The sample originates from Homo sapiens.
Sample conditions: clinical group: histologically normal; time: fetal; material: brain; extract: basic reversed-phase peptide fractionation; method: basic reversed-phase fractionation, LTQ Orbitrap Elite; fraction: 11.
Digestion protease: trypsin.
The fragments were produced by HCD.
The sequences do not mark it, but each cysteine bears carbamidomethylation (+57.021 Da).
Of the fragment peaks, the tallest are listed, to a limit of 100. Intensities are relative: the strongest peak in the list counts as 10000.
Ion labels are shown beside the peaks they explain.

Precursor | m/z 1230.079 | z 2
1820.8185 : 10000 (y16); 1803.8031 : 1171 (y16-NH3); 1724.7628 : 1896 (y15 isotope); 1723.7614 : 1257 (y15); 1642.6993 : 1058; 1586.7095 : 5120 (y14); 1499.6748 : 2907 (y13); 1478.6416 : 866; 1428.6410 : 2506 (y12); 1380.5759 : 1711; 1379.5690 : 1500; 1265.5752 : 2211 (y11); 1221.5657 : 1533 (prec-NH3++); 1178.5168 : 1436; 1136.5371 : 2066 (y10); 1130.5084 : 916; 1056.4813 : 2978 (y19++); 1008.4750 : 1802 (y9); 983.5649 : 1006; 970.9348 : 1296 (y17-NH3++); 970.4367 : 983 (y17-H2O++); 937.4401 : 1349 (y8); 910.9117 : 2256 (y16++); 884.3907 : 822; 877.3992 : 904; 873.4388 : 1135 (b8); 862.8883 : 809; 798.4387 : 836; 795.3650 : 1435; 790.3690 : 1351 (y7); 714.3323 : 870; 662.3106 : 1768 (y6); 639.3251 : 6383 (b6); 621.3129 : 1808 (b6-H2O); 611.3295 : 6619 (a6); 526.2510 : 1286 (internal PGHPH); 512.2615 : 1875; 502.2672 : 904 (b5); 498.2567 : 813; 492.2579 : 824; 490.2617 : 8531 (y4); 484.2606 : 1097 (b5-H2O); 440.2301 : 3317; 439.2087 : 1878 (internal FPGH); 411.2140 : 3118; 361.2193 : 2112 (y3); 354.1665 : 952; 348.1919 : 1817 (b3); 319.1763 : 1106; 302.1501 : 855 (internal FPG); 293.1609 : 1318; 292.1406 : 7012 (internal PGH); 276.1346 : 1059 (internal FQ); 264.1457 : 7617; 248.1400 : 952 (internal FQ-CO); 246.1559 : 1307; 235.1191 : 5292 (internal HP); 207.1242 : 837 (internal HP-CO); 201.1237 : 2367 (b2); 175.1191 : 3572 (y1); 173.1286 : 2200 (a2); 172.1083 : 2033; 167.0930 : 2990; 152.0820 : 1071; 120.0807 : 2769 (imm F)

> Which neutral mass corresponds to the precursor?
2458.143 Da, where the mass equals 2 times (m/z − 1.00728).

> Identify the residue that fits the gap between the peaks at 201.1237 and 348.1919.
The gap amounts to 147.0682; the matching residue is phenylalanine (F) at residue mass 147.0684.

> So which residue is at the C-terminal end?
Arginine [R].

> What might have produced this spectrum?
SLFPGHPHSAYEQAFQGDESVR (high)

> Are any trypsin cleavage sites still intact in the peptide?
Zero missed sites.

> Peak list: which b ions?
b2, b3, b5, b6 and b8.

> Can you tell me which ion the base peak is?
m/z 1820.8185, ion y16, the last 16 residues (PHSAYEQAFQGDESVR), charge 1+.

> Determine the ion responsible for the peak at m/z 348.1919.
The peak at m/z 348.1919 comes from b3, that is, the first 3 residues (SLF), charge 1+.